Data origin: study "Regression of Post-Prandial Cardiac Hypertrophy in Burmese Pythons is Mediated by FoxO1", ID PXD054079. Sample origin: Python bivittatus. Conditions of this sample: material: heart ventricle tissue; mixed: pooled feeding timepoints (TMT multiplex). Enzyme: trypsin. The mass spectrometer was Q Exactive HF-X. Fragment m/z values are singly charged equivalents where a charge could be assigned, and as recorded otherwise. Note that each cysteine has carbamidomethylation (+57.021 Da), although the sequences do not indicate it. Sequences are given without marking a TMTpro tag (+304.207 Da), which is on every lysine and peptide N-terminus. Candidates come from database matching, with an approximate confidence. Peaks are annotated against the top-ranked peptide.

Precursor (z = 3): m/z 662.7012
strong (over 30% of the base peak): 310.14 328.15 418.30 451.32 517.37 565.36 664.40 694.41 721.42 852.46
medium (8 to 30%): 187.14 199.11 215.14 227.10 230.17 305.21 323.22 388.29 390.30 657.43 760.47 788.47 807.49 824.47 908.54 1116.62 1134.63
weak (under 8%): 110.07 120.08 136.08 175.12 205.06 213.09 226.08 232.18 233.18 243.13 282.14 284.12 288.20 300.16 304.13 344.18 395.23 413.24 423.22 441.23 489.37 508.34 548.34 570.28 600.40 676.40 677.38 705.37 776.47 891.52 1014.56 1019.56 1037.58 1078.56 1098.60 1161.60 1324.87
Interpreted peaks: y1 (451.32) | y2 (565.36) | y3 (694.41) | y4 (807.49) | y5 (908.54) | y6 (1037.58) | y7 (1134.63) | b1 (418.30) | b2 (517.37) | b3 (664.40) | b4 (721.42) | b5 (852.46) | b7 (1078.56) | y2-17 (548.34) | y3-18 (676.40) | y3-17 (677.38) | y5-17 (891.52) | y6-18 (1019.56) | y7-18 (1116.62) | b3-64 (600.40) | b4-64 (657.43) | b5-64 (788.47) | b7-64 (1014.56) | b8-18 (1161.60) | a1 (390.30) | a2 (489.37) | a5 (824.47) | internal TL-28 (187.14) | internal PE-28 (199.11) | internal M[Oxidation]G (205.06) | internal TL (215.14) | internal PE (227.10) | internal LE (243.13) | internal VM[Oxidation]G (304.13) | internal PET-18 (310.14) | internal PET (328.15) | internal ETL (344.18) | internal PETL (441.23) | internal PETLE (570.28) | cleaved tag (305.21)
What it could be:
1) IVM[Oxidation]GMPETLENK (99%)
Formula: C74[13C]14H150N16[15N]4O26S2; Precursor mass error: -0.2 ppm; Explained intensity: 87%; Backbone bonds with an ion: 11 of 11; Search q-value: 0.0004; Protein: Titin (TTN, A0A9F5I8Y1); Residues: 4338-4349; Species: Python bivittatus; Neutral mass: 1985.082 Da; Order not shown by the fragments: none